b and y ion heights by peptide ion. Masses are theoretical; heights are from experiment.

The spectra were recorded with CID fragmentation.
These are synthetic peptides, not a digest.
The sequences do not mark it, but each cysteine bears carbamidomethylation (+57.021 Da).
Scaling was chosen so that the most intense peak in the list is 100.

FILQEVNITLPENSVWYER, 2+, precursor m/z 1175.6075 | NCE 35
374.244|0.8 [b(3)],467.225|8.2 [y(3)],502.302|1.8 [b(4)],590.275|0.4 [y(9)(2+)],631.345|4.1 [b(5)],653.304|19.4 [y(4)],697.341|5.1 [y(11)(2+)],730.413|8.6 [b(6)],752.373|4.9 [y(5)],753.883|2.5 [y(12)(2+)]
810.904|4.1 [y(13)(2+)],839.405|8.3 [y(6)],844.456|7.4 [b(7)],860.439|1.0 [y(14)(2+)],953.448|19.2 [y(7)],957.540|33.7 [b(8)],1058.588|24.2 [b(9)],1082.490|3.0 [y(8)],1171.672|0.1 [b(10)],1179.543|100.0 [y(9)]
1268.725|0.8 [b(11)],1292.627|48.2 [y(10)],1393.675|91.8 [y(11)],1397.767|1.4 [b(12)],1506.759|11.4 [y(12)],1511.810|1.1 [b(13)],1598.842|0.9 [b(14)],1620.802|20.0 [y(13)],1697.911|3.6 [b(15)],1719.870|5.6 [y(14)]
1848.913|2.5 [y(15)],1883.990|2.5 [b(16)],1976.971|0.2 [y(16)]

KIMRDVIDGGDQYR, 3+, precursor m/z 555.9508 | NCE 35
175.119|5.8 [y(1)],187.117|0.6 [b(3)(2+)],233.624|0.8 [y(3)(2+)],242.186|4.3 [b(2)],265.168|0.4 [b(4)(2+)],291.138|1.0 [y(4)(2+)],322.681|3.1 [b(5)(2+)],338.182|6.1 [y(2)],348.159|1.8 [y(6)(2+)],372.215|5.6 [b(6)(2+)]
373.227|3.4 [b(3)],405.672|6.7 [y(7)(2+)],428.757|23.2 [b(7)(2+)],462.215|2.8 [y(8)(2+)],466.241|15.2 [y(3)],486.271|38.3 [b(8)(2+)],511.749|5.4 [y(9)(2+)],529.328|9.6 [b(4)],543.292|5.6 [b(10)(2+)],569.262|0.5 [y(10)(2+)]
581.268|9.7 [y(4)],600.806|10.8 [b(11)(2+)],638.289|27.3 [y(5)],644.355|3.6 [b(5)],647.313|4.2 [y(11)(2+)],664.835|3.0 [b(12)(2+)],695.311|54.2 [y(6)],712.833|58.3 [y(12)(2+)],743.423|4.5 [b(6)],746.367|11.0 [b(13)(2+)]
769.375|100.0 [y(13)(2+)],810.338|38.2 [y(7)],856.507|6.3 [b(7)],923.422|3.7 [y(8)],971.534|1.5 [b(8)],1022.490|1.9 [y(9)],1137.517|0.2 [y(10)]

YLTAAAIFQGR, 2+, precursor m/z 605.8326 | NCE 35
175.119|0.6 [y(1)],232.140|11.4 [y(2)],277.155|20.9 [b(2)],346.198|0.2 [y(6)(2+)],360.199|28.5 [y(3)],378.202|11.4 [b(3)],381.716|1.2 [y(7)(2+)],417.235|3.5 [y(8)(2+)],449.239|6.1 [b(4)],467.759|9.6 [y(9)(2+)]
507.267|100.0 [y(4)],520.277|30.7 [b(5)],524.301|1.0 [y(10)(2+)],591.314|37.8 [b(6)],620.352|58.7 [y(5)],691.389|72.7 [y(6)],704.398|50.9 [b(7)],762.426|41.5 [y(7)],833.463|28.2 [y(8)],851.466|18.1 [b(8)]
934.510|77.8 [y(9)],979.525|20.0 [b(9)],1036.546|3.0 [b(10)],1047.595|0.6 [y(10)]

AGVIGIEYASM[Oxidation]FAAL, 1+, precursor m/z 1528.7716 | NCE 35
511.324|0.5 [b(6)],568.280|0.2 [y(5)],640.366|1.2 [b(7)],655.312|0.9 [y(6)],726.349|0.9 [y(7)],803.430|5.4 [b(8)],874.467|11.3 [b(9)],889.412|3.5 [y(8)],961.499|4.0 [b(10)],1018.455|2.8 [y(9)]
1108.534|12.5 [b(11)],1131.539|0.5 [y(10)],1188.561|3.8 [y(11)],1255.603|34.6 [b(12)],1301.645|3.5 [y(12)],1326.640|64.1 [b(13)],1397.677|100.0 [b(14)],1400.713|0.9 [y(13)],1457.734|0.3 [y(14)]

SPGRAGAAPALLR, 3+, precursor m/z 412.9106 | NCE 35
175.119|1.2 [y(1)],185.092|2.3 [b(2)],199.611|0.4 [b(4)(2+)],201.147|0.6 [y(3)(2+)],235.130|0.3 [b(5)(2+)],236.666|0.2 [y(4)(2+)],242.114|0.5 [b(3)],263.640|0.5 [b(6)(2+)],285.192|100.0 [y(5)(2+)],288.203|2.7 [y(2)]
299.159|5.2 [b(7)(2+)],320.711|21.3 [y(6)(2+)],334.677|40.3 [b(8)(2+)],356.229|0.9 [y(7)(2+)],383.204|4.7 [b(9)(2+)],398.215|4.6 [b(4)],401.287|10.0 [y(3)],418.722|1.1 [b(10)(2+)],420.259|0.2 [y(9)(2+)],469.252|1.0 [b(5)]
472.324|10.7 [y(4)],475.264|2.3 [b(11)(2+)],498.309|1.8 [y(10)(2+)],526.273|1.3 [b(6)],526.820|17.4 [y(11)(2+)],531.806|1.1 [b(12)(2+)],569.377|49.4 [y(5)],575.346|3.9 [y(12)(2+)],597.310|6.5 [b(7)],640.414|1.7 [y(6)]
668.347|35.9 [b(8)],711.451|0.2 [y(7)],768.473|0.1 [y(8)],836.437|0.3 [b(10)],839.510|0.1 [y(9)],949.521|0.1 [b(11)]

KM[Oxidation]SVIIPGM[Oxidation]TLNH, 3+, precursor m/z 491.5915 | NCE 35
138.572|0.1 [b(2)(2+)],156.077|2.1 [y(1)],182.088|0.1 [b(3)(2+)],192.106|0.1 [y(3)(2+)],270.120|0.5 [y(2)],276.138|0.1 [b(2)],288.165|0.7 [b(5)(2+)],316.147|0.5 [y(5)(2+)],344.658|15.7 [y(6)(2+)],344.707|15.7 [b(6)(2+)]
363.170|0.4 [b(3)],383.204|0.8 [y(3)],393.184|100.0 [y(7)(2+)],393.233|100.0 [b(7)(2+)],421.744|1.0 [b(8)(2+)],449.726|4.9 [y(8)(2+)],462.238|0.9 [b(4)],484.251|2.4 [y(4)],495.262|0.1 [b(9)(2+)],506.268|0.3 [y(9)(2+)]
545.785|0.9 [b(10)(2+)],555.802|0.3 [y(10)(2+)],575.322|24.6 [b(5)],599.318|0.5 [y(11)(2+)],602.327|1.3 [b(11)(2+)],631.287|1.3 [y(5)],659.349|2.2 [b(12)(2+)],672.836|7.2 [y(12)(2+)],688.308|58.3 [y(6)],688.406|58.3 [b(6)]
785.361|27.4 [y(7)],785.459|27.4 [b(7)],842.480|0.1 [b(8)],898.445|0.1 [y(8)],989.516|0.1 [b(9)],1090.563|0.1 [b(10)]

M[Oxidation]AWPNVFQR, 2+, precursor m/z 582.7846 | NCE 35
175.119|1.3 [y(1)],219.080|3.8 [b(2)],275.161|0.1 [y(4)(2+)],303.178|1.4 [y(2)],332.182|0.1 [y(5)(2+)],380.709|1.4 [y(6)(2+)],405.159|47.3 [b(3)],450.246|9.7 [y(3)],473.748|15.9 [y(7)(2+)],502.212|5.3 [b(4)]
509.267|0.6 [y(8)(2+)],549.314|1.5 [y(4)],616.255|0.8 [b(5)],663.357|2.1 [y(5)],715.323|6.6 [b(6)],760.410|100.0 [y(6)],862.392|1.3 [b(7)],946.489|12.7 [y(7)],990.450|1.7 [b(8)],1017.526|0.8 [y(8)]

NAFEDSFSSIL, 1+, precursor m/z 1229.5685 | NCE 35
419.250|0.6 [y(4)],462.198|1.2 [b(4)],566.318|1.7 [y(5)],577.225|9.2 [b(5)],653.350|5.2 [y(6)],664.257|5.2 [b(6)],768.377|1.5 [y(7)],811.326|21.0 [b(7)],897.420|4.6 [y(8)],898.358|30.3 [b(8)]
985.390|23.3 [b(9)],1044.488|25.3 [y(9)],1098.474|100.0 [b(10)],1115.526|0.4 [y(10)]

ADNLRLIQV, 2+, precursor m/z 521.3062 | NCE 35
187.071|0.7 [b(2)],246.145|16.3 [y(2)],301.114|1.0 [b(3)],342.195|0.3 [b(6)(2+)],359.229|3.5 [y(3)],371.253|0.2 [y(6)(2+)],398.737|4.3 [b(7)(2+)],414.198|2.4 [b(4)],428.274|2.0 [y(7)(2+)],462.767|100.0 [b(8)(2+)]
472.313|5.9 [y(4)],485.788|0.5 [y(8)(2+)],570.299|4.2 [b(5)],628.414|3.9 [y(5)],683.383|5.7 [b(6)],741.498|0.9 [y(6)],796.468|48.9 [b(7)],855.541|1.2 [y(7)],924.526|5.1 [b(8)],970.568|0.1 [y(8)]

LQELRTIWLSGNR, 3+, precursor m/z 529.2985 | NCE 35
175.119|0.7 [y(1)],217.111|0.3 [y(4)(2+)],242.150|9.9 [b(2)],273.653|2.4 [y(5)(2+)],289.162|0.4 [y(2)],320.692|0.5 [b(5)(2+)],346.183|17.4 [y(3)],366.693|11.8 [y(6)(2+)],371.193|7.1 [b(3)],371.216|7.1 [b(6)(2+)]
423.235|0.7 [y(7)(2+)],427.758|19.9 [b(7)(2+)],433.215|50.3 [y(4)],484.277|2.7 [b(4)],520.798|22.2 [b(8)(2+)],546.299|25.6 [y(5)],551.809|3.7 [y(9)(2+)],577.340|28.8 [b(9)(2+)],608.352|13.3 [y(10)(2+)],620.856|7.0 [b(10)(2+)]
640.378|3.0 [b(5)],649.367|0.2 [b(11)(2+)],672.873|100.0 [y(11)(2+)],706.388|0.4 [b(12)(2+)],732.379|43.3 [y(6)],736.902|8.6 [y(12)(2+)],741.425|4.6 [b(6)],845.463|0.6 [y(7)],854.509|16.4 [b(7)],946.510|0.2 [y(8)]
1040.589|4.7 [b(8)],1153.673|0.2 [b(9)]

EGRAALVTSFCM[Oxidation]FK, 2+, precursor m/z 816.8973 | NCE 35
294.181|10.7 [y(2)],343.172|7.8 [b(3)],349.203|0.3 [b(7)(2+)],414.210|4.5 [b(4)],441.217|8.4 [y(3)],443.243|2.5 [b(9)(2+)],485.247|11.1 [b(5)],516.777|2.1 [b(10)(2+)],518.236|0.6 [y(8)(2+)],596.793|5.8 [b(11)(2+)]
598.331|24.4 [b(6)],601.247|14.3 [y(4)],610.296|1.1 [y(10)(2+)],670.310|9.3 [b(12)(2+)],697.399|62.6 [b(7)],723.865|2.6 [y(12)(2+)],743.844|11.0 [b(13)(2+)],748.316|11.9 [y(5)],752.376|100.0 [y(13)(2+)],798.447|37.3 [b(8)]
835.348|17.9 [y(6)],885.479|14.2 [b(9)],936.395|42.4 [y(7)],1032.547|35.3 [b(10)],1035.464|22.2 [y(8)],1148.548|9.7 [y(9)],1192.578|23.3 [b(11)],1219.585|4.1 [y(10)],1290.622|10.4 [y(11)],1339.613|17.1 [b(12)]
1486.682|10.7 [b(13)]

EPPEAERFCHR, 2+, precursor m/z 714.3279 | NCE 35
227.103|0.3 [b(2)],312.178|0.2 [y(2)],324.155|0.1 [b(3)],388.193|0.7 [y(5)(2+)],405.193|0.1 [b(7)(2+)],452.714|0.1 [y(6)(2+)],453.198|0.1 [b(4)],472.209|0.3 [y(3)],478.727|0.1 [b(8)(2+)],488.233|3.0 [y(7)(2+)]
524.235|0.4 [b(5)],552.754|0.9 [y(8)(2+)],558.743|0.1 [b(9)(2+)],601.280|5.8 [y(9)(2+)],619.277|1.1 [y(4)],627.272|0.9 [b(10)(2+)],649.807|100.0 [y(10)(2+)],653.278|0.5 [b(6)],775.378|1.2 [y(5)],809.379|0.1 [b(7)]
904.421|0.1 [y(6)],956.447|0.2 [b(8)],975.458|0.3 [y(7)],1104.500|0.3 [y(8)],1116.478|0.2 [b(9)],1201.553|0.1 [y(9)],1253.537|2.0 [b(10)],1298.606|0.1 [y(10)]